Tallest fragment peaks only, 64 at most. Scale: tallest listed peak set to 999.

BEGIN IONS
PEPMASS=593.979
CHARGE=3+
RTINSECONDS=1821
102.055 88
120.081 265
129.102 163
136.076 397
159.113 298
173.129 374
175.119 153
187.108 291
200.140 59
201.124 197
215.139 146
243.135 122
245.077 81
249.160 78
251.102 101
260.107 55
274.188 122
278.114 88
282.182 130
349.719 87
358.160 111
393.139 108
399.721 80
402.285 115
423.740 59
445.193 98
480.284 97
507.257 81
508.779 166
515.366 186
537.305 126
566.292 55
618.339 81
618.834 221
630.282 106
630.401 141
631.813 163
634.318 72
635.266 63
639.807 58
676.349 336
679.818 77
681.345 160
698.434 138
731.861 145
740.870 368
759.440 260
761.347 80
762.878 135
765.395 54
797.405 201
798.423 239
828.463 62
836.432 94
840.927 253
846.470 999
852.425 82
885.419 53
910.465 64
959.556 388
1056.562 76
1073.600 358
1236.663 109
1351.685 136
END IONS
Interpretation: VSLEDYNLSEDLKVR
Chance of being right: 99%
PTMs: none; Theoretical neutral mass: 1778.9050 Da; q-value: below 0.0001; Protein match: Hypothetical nucleotide binding protein (MMP0281, Q6M0I9); Protein positions: 257-271; Taxon: Methanococcus maripaludis
Annotation:
  846.47 y7
  136.08 Y immonium
  959.56 y8
  173.13 SL-28 internal
  740.87 y12(2+)
  1073.60 y9
  676.35 y11(2+)
  159.11 a2
  187.11 b2
  759.44 y6
  840.93 y14(2+)
  618.83 y10(2+)
  797.41 y13(2+)
  201.12 SL internal
  515.37 y4
  175.12 y1
  215.14 LE-28 internal
  731.86 y12-18(2+)
  630.40 y5
  1351.69 y11
  282.18 b3-18
  537.31 y9(2+)
  243.14 LE internal
  274.19 y2
  402.29 y3
  358.16 LED internal
  1236.66 y10
  393.14 DYN internal
  445.19 SLED internal
  480.28 y8(2+)
  102.06 E immonium
  278.11 YN internal
  245.08 ED internal
  1056.56 y9-17
  828.46 y7-18
  423.74 y7(2+)

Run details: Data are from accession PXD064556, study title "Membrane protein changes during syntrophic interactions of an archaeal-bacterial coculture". Species in the dataset: Nitratidesulfovibrio vulgaris str. Hildenborough and Methanococcus maripaludis S2. Sample conditions: treatment: monoculture; material: whole cells; medium: CCMA medium, anaerobic, 37 °C; time: stationary phase. The sample was digested using trypsin. Which instrument and fragmentation? Orbitrap Exploris 480 and HCD.